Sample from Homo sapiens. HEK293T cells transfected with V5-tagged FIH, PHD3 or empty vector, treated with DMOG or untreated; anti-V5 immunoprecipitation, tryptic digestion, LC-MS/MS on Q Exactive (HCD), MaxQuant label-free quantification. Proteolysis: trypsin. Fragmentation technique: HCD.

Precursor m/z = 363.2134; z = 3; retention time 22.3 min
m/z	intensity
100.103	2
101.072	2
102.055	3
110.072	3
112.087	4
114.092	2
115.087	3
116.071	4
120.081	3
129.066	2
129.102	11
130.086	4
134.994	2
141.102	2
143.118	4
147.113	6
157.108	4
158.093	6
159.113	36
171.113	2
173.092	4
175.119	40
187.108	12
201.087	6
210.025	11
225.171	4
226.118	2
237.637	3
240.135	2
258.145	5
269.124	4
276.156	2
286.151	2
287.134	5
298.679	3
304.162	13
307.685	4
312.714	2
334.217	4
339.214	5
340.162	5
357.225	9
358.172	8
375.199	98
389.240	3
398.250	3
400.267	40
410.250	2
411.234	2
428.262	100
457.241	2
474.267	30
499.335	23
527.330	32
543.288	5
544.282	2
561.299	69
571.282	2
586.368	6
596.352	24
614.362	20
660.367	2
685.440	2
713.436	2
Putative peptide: RISAVSVAER
P(correct): 70%
Other candidates: RISAVSVAQ[Deamidated]R - 20%
More than one sequence is compatible with the scan.
Neutral mass: 1086.618 Da
Fragment annotation for the leading candidate: y1 +R at 175.119, y2 +E at 304.162, y3 +A at 375.199, y4 +V at 474.267, y4²⁺ at 237.637, y5 +S at 561.299, y6 +V at 660.367, b3 +RIS at 357.225, b4 +A at 428.262, b5 +V at 527.330, b6 +S at 614.362, b6²⁺ at 307.685, b7 +V at 713.436, y1-H2O at 157.108, y1-NH3 at 158.093, y2-H2O at 286.151, y2-NH3 at 287.134, y3-NH3 at 358.172, y4-NH3 at 457.241, y5-H2O at 543.288, b3-H2O at 339.214, b4-H2O at 410.250, b4-NH3 at 411.234, b6-H2O at 596.352, b6-H2O²⁺ at 298.679, a4 at 400.267, a5 at 499.335, a6 at 586.368, a7 at 685.440, internal-AV-CO at 143.118, internal-VS-CO at 159.113, internal-AV at 171.113, internal-AE-CO at 173.092, internal-VS at 187.108, internal-AE at 201.087, internal-SAV-H2O at 240.135, internal-SAV at 258.145, Imm-E at 102.055, Imm-R-NH3 at 112.087